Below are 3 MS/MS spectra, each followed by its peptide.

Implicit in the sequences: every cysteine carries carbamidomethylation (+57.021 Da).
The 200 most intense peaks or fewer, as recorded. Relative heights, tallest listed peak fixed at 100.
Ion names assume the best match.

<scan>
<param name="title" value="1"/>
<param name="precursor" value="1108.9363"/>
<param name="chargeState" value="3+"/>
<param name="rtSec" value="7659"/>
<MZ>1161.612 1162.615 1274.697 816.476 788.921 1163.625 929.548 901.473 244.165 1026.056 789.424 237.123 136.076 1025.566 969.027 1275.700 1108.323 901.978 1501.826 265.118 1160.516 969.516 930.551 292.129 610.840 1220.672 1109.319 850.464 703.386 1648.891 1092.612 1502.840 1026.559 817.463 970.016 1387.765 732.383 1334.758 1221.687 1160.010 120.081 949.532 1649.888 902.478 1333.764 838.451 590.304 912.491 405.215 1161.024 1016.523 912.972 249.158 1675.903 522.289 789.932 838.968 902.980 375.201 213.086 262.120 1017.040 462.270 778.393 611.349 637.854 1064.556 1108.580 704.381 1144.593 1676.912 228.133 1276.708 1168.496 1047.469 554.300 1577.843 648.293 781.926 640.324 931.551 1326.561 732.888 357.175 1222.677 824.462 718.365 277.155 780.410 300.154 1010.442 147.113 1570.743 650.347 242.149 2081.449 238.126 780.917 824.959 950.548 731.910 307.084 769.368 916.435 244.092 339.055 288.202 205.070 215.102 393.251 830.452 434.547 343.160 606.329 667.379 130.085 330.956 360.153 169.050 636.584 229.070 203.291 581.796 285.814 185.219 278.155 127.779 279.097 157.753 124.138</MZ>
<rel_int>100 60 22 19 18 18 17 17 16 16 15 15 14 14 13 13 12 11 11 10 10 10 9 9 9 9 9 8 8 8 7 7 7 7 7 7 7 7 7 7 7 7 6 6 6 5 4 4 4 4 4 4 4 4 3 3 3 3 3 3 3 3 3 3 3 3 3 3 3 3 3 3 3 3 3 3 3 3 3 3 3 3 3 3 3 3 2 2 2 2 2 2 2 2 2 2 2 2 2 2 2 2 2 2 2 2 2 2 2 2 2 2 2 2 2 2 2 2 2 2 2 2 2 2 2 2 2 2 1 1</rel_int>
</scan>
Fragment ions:
  1161.612 y10
  1162.615 y10 iso1
  1274.697 y11
  816.476 b7
  788.921 b13^2
  1163.625 y10 iso2
  929.548 b8
  789.424 b13^2 iso1
  136.076 immonium Y
  1025.566 b17^2
  969.027 b16^2
  1275.700 y11 iso1
  1501.826 y13
  930.551 b8 iso1
  292.129 int(YQ)
  610.840 b10^2
  1220.672 b10
  850.464 y7
  703.386 b6
  1648.891 y14
  1092.612 b9
  1502.840 y13 iso1
  1387.765 y12
  1334.758 b11 iso1
  1221.687 b10 iso1
  120.081 immonium F
  949.532 y8
  1649.888 y14 iso1
  1333.764 b11
  838.451 b14^2
  590.304 int(PINHQ)
  405.215 int(IYQ)
  249.158 int(IY-28)
  1675.903 b14
  522.289 y4
  789.932 b13^2 iso2
  375.201 int(FNL)
  213.086 int(PD)
  262.120 int(FN)
  1017.040 b17-17^2
  637.854 y11^2
  1064.556 y9
  1144.593 y10-17
  1676.912 b14 iso1
  228.133 int(IN)
  1276.708 y11 iso2
  640.324 int(PDVSLQ)
  931.551 b8 iso2
  357.175 int(LQD)
  277.155 int(IY)
  780.410 b13-17^2
  147.113 y1
  650.347 y5
  242.149 int(QI)
  780.917 b13-17^2 iso1
  244.092 int(QD)
  215.102 int(DV)
  393.251 y3
  343.160 int(QDV)
  667.379 b11^2
  130.085 y1-17
Possible sequences:
  LPINHQIIYQLQDVFNLLPDVSLQEFVK via the M+1 peak, probability 0.90
Precursor neutral mass: 3323.787 Da (M+1 peak)

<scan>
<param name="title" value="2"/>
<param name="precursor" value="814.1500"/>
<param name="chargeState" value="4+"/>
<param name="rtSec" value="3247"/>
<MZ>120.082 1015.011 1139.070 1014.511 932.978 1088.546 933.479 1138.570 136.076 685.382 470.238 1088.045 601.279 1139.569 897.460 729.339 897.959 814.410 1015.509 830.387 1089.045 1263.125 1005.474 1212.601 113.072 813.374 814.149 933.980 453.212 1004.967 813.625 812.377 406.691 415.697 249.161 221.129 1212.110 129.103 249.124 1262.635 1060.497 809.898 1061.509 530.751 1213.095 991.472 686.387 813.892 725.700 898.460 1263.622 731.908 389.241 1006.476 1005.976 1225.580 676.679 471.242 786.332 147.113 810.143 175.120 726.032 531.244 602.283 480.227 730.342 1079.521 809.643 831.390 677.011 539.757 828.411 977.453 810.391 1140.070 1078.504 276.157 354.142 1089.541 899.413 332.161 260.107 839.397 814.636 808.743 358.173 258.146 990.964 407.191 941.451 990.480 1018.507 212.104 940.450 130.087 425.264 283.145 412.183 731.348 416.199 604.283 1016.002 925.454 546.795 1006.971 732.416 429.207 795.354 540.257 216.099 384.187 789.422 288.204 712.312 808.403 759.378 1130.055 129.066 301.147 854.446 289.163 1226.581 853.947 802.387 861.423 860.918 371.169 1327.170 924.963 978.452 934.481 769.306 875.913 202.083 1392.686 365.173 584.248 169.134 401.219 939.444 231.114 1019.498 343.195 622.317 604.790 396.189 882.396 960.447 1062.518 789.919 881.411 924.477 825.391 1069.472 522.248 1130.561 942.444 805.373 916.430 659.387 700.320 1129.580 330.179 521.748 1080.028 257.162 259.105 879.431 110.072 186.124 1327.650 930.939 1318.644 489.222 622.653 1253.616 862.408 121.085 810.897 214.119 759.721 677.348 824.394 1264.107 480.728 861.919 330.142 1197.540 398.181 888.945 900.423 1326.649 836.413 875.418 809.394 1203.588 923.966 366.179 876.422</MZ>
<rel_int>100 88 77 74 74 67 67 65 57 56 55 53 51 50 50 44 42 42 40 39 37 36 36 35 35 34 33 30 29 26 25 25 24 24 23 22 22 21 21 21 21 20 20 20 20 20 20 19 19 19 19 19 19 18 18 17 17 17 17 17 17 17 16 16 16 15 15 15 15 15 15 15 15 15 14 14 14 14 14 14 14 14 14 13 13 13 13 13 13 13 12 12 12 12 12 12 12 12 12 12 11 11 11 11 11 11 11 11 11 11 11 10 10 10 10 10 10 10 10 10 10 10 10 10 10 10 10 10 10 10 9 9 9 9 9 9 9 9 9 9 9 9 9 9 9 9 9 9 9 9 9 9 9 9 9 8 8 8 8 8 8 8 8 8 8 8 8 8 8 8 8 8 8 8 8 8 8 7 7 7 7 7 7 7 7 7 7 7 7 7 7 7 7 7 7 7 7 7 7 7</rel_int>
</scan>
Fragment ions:
  120.082 immonium F
  1015.011 y17^2 iso1
  1139.070 y19^2 iso1
  1014.511 y17^2
  932.978 y16^2
  1088.546 y18^2 iso1
  933.479 y16^2 iso1
  1138.570 y19^2
  136.076 immonium Y
  1088.045 y18^2
  1139.569 y19^2 iso2
  897.460 y15^2
  897.959 y15^2 iso1
  1015.509 y17^2 iso2
  830.387 b22^3
  1089.045 y18^2 iso2
  814.149 precursor^4
  933.980 y16^2 iso2
  453.212 b5-18
  221.129 int(TF-28)
  1212.110 y20^2
  129.103 y1-18
  249.124 int(TF)
  1262.635 y21^2
  809.898 precursor-17^4
  725.700 y18^3
  898.460 y15^2 iso2
  731.908 y12^2
  389.241 y3
  676.679 y17^3
  147.113 y1
  810.143 precursor-17^4 iso1
  726.032 y18^3 iso1
  1079.521 y18-17^2
  809.643 precursor-18^4
  677.011 y17^3 iso1
  810.391 precursor-17^4 iso2
  1140.070 y19^2 iso3
  276.157 y2
  354.142 b4-18
  1089.541 y18^2 iso3
  260.107 int(MQ)
  808.743 y20^3 iso1
  358.173 int(GSNV)
  258.146 y2-18
  130.087 y1-17
  1016.002 y17^2 iso3
  546.795 y9^2
  732.416 y12^2 iso1
  789.422 y13^2
  712.312 b7-18
  808.403 y20^3
  759.378 y19^3
  1130.055 y19-17^2
  854.446 y14^2 iso1
  853.947 y14^2
  934.481 y16^2 iso3
  202.083 int(SN)
  584.248 b6-18
  231.114 int(TF-18)
  622.317 y16^3
  789.919 y13^2 iso1
  1130.561 y19-17^2 iso1
  1080.028 y18-17^2 iso1
  259.105 int(GSN)
  186.124 int(NV-28)
  622.653 y16^3 iso1
  1253.616 y21-18^2
  121.085 immonium F iso1
  214.119 int(NV)
  677.348 y17^3 iso2
  888.945 y15-17^2
  1326.649 y22^2
  1203.588 y20-17^2
  923.966 y16-18^2
Possible sequences:
  [Acetyl]-AGSNVMQTFTFYASEDKLENRGNYVLEK, probability 0.99
Error: +9.6 ppm; Precursor neutral mass: 3252.571 Da

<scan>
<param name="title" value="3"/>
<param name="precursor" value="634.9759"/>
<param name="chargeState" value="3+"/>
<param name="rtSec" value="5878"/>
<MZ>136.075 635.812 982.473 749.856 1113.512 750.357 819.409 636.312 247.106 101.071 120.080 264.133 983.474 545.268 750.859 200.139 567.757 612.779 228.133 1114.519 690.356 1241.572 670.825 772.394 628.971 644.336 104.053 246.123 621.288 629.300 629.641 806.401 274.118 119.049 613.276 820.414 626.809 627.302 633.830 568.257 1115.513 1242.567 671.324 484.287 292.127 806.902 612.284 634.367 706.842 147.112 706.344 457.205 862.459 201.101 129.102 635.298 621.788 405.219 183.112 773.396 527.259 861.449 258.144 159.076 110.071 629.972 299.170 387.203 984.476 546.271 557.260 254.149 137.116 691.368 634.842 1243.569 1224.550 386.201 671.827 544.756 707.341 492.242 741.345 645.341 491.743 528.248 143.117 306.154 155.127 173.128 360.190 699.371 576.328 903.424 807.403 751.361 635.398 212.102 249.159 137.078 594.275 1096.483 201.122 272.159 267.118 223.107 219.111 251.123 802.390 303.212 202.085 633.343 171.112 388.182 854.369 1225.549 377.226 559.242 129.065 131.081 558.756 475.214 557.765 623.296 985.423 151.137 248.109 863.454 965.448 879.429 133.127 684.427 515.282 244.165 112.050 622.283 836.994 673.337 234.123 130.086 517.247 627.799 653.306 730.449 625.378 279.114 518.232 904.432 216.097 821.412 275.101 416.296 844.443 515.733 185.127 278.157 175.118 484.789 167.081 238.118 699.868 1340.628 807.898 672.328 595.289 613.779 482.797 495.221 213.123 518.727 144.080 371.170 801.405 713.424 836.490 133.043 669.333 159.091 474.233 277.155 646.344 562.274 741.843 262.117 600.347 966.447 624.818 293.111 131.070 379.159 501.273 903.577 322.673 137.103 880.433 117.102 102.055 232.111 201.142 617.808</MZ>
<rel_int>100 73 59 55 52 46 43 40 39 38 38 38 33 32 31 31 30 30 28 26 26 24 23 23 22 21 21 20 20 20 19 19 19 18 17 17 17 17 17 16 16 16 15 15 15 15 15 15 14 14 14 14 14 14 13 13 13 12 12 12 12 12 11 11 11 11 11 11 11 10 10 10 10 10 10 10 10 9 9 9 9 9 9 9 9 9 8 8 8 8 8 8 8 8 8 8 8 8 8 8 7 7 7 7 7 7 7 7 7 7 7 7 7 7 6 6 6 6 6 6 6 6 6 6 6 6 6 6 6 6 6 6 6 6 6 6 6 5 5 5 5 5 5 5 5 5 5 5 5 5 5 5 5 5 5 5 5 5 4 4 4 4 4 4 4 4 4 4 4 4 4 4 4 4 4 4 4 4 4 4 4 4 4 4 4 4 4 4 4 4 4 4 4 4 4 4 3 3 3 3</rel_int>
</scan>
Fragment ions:
  136.075 immonium Y
  982.473 y7
  749.856 y12^2
  1113.512 y8
  750.357 y12^2 iso1
  819.409 y6
  101.071 a1
  264.133 a2
  983.474 y7 iso1
  545.268 b5-18
  750.859 y12^2 iso2
  200.139 y3-17^2
  612.779 y9-17^2
  228.133 int(VQ)
  1114.519 y8 iso1
  1241.572 y9
  670.825 y10^2
  772.394 b7-18
  628.971 precursor-18^3
  644.336 b6-18
  104.053 immonium M
  621.288 y9^2
  629.300 precursor-18^3 iso1
  806.401 y13^2
  274.118 b2-18
  613.276 y9-17^2 iso1
  820.414 y6 iso1
  1115.513 y8 iso2
  1242.567 y9 iso1
  671.324 y10^2 iso1
  292.127 b2
  806.902 y13^2 iso1
  612.284 y9-18^2
  706.842 y11^2 iso1
  147.112 y1
  706.344 y11^2
  129.102 y1-18
  621.788 y9^2 iso1
  183.112 int(IS-18)
  773.396 b7-18 iso1
  258.144 int(SAV)
  159.076 int(SA)
  299.170 int(AVQ)
  387.203 b3-18
  984.476 y7 iso2
  546.271 b5-18 iso1
  557.260 y8^2
  254.149 int(ISA-18)
  1243.569 y9 iso2
  1224.550 y9-17
  386.201 int(SAVQ)
  671.827 y10^2 iso2
  707.341 y11^2 iso2
  492.242 b4
  741.345 y12-17^2
  645.341 b6-18 iso1
  491.743 y7^2
  143.117 int(AV-28)
  173.128 int(IS-28)
  576.328 y4
  807.403 y13^2 iso2
  751.361 y12^2 iso3
  249.159 int(YI-28)
  137.078 immonium Y iso1
  1096.483 y8-17
  201.122 int(IS)
  272.159 int(ISA)
  802.390 y6-17
  303.212 y2
  171.112 int(AV)
  388.182 b3-17
  1225.549 y9-17 iso1
  131.081 int(SA-28)
  475.214 b4-17
  557.765 y8^2 iso1
  965.448 y7-17
  673.337 y5-17
  130.086 y1-17
  821.412 y6 iso2
  275.101 b2-17
  416.296 y3
  1340.628 y10
  807.898 y13^2 iso3
  672.328 y10^2 iso3
  613.779 y9-17^2 iso2
  801.405 y6-18
  133.043 immonium C(cam)
  474.233 b4-18
  277.155 int(YI)
  646.344 b6-18 iso2
  741.843 y12-17^2 iso1
  966.447 y7-17 iso1
  293.111 int(YE)
  102.055 immonium E
Possible sequences:
  QYISAVQMYENCLRK, probability 0.99
Error: -3.6 ppm; Precursor neutral mass: 1901.906 Da

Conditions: Organism of origin: Homo sapiens. Proteins were cut into peptides with trypsin. Dissociation method: HCD.